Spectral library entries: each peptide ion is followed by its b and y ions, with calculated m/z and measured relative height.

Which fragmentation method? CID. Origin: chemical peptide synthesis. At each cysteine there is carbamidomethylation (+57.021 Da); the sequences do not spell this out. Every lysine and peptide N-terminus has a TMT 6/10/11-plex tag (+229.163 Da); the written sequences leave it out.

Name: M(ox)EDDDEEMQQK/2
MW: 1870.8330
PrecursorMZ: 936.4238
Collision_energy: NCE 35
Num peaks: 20
376.276 19 y1
377.206 6 b1
504.334 19 y2
506.248 5 b2
621.275 23 b3
632.393 16 y3
736.302 28 b4
763.433 35 y4
851.329 40 b5
892.476 26 y5
980.372 10 b6
1021.519 100 y6
1109.414 15 b7
1136.546 88 y7
1240.455 7 b8
1251.572 81 y8
1366.599 20 y9
1368.513 9 b9
1495.642 12 y10
1496.572 14 b10

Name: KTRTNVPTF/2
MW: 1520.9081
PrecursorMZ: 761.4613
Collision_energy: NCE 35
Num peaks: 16
267.134 3 y2
364.187 13 y3
463.255 1 y4
473.316 3 b4²⁺
530.337 50 b5²⁺
579.872 39 b6²⁺
587.428 9 b1
628.398 10 b7²⁺
678.922 21 b8²⁺
688.476 100 b2
834.447 4 y7
844.577 2 b3
935.495 13 y8
945.625 1 b4
1059.667 6 b5
1158.736 20 b6

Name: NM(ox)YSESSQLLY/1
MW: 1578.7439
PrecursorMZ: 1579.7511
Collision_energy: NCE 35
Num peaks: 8
654.312 4 b3
741.344 3 b4
870.386 12 b5
957.419 7 b6
1044.451 8 b7
1172.509 29 b8
1285.593 61 b9
1398.677 100 b10

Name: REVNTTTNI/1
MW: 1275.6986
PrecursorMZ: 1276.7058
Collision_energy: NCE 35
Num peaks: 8
386.271 13 b1
515.314 6 b2
614.382 9 b3
728.425 16 b4
829.473 11 b5
930.521 6 b6
1031.568 12 b7
1145.611 100 b8

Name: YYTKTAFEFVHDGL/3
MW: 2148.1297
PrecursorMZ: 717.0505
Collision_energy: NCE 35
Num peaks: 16
393.234 1 b1
441.209 9 y4
507.805 4 b4²⁺
540.278 2 y5
556.297 2 b2
558.329 13 b5²⁺
593.847 14 b6²⁺
657.345 2 b3
667.381 15 b7²⁺
687.346 3 y6
731.903 42 b8²⁺
797.427 1 y12²⁺
805.437 83 b9²⁺
854.971 100 b10²⁺
923.501 5 b11²⁺
963.457 2 y8

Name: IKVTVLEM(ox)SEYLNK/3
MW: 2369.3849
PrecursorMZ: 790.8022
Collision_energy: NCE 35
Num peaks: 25
376.276 32 y1
400.294 11 b3²⁺
450.818 26 b4²⁺
490.319 95 y2
491.774 26 y6²⁺
500.352 42 b5²⁺
556.894 42 b6²⁺
603.403 79 y3
621.415 79 b7²⁺
694.933 68 b8²⁺
738.449 47 b9²⁺
766.466 84 y4
802.970 100 b10²⁺
884.502 74 b11²⁺
895.509 26 y5
941.044 95 b12²⁺
982.541 37 y6
998.065 16 b13²⁺
999.697 16 b5
1014.576 5 y13²⁺
1112.781 16 b6
1129.576 16 y7
1241.823 11 b7
1258.619 11 y8
1371.703 11 y9